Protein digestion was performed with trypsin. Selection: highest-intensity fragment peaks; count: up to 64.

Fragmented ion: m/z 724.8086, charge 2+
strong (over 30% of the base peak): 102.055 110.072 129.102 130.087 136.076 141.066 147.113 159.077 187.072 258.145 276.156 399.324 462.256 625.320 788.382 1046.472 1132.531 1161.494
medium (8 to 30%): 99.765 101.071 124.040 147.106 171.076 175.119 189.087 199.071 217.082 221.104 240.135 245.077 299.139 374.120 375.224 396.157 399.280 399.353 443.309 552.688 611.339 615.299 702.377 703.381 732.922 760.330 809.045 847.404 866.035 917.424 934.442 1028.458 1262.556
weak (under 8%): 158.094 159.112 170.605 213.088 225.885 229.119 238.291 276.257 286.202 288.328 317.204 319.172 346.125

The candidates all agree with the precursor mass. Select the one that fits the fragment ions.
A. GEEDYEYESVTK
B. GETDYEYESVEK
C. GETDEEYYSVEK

(C)

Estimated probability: 99%
Peak identities:
| m/z | ion |
|---|---|
| 102.06 | E immonium |
| 129.10 | y1-H2O |
| 130.09 | y1-NH3 |
| 136.08 | Y immonium |
| 147.11 | y1 |
| 159.08 | a2 |
| 187.07 | b2 |
| 189.09 | internal-TD-CO |
| 199.07 | internal-TD-H2O |
| 217.08 | internal-TD |
| 229.12 | internal-VE |
| 245.08 | internal-DE |
| 258.15 | y2-H2O |
| 276.16 | y2 |
| 346.13 | internal-ETD |
| 374.12 | internal-DEE |
| 375.22 | y3 |
| 462.26 | y4 |
| 625.32 | y5 |
| 788.38 | y6 |
| 917.42 | y7 |
| 1028.46 | y8-H2O |
| 1046.47 | y8 |
| 1161.49 | y9 |